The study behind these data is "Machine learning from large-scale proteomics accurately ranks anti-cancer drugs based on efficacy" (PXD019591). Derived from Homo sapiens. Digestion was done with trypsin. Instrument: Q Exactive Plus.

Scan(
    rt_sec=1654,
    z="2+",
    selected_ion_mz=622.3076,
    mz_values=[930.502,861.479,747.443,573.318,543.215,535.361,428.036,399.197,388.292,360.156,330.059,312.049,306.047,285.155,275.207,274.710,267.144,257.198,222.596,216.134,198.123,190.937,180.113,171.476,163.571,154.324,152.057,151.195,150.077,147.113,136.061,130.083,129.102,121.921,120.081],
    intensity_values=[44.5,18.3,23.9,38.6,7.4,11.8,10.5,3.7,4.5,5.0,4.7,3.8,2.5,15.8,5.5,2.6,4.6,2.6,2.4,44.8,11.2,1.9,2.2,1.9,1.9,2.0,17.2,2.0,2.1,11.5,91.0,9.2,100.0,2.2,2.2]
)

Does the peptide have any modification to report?
Yes, the peptide carries phosphorylation on S3.

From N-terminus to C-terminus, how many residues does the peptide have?
Residue count: 10.

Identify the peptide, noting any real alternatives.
{"SKS[+79.9663]NPDFLKK": "firm"}

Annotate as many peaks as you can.
147.113 = y1 +K, 275.207 = y2 +K, 388.292 = y3 +L, 535.361 = y4 +F, 747.443 = y6 +PD, 861.479 = y7 +N, 216.134 = b2 +SK, 129.102 = y1-H2O, 257.198 = y2-H2O, 930.502 = y8-H3PO4, 198.123 = b2-H2O, 285.155 = b3-H3PO4, 399.197 = b4-H3PO4, 573.318 = precursor-H3PO4^2+, 360.156 = int PDF, 120.081 = imm. F

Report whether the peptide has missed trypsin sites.
Missed after K2 and K9; count 2.

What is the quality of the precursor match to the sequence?
The calculated m/z is 622.3078, so the error is -0.2 ppm.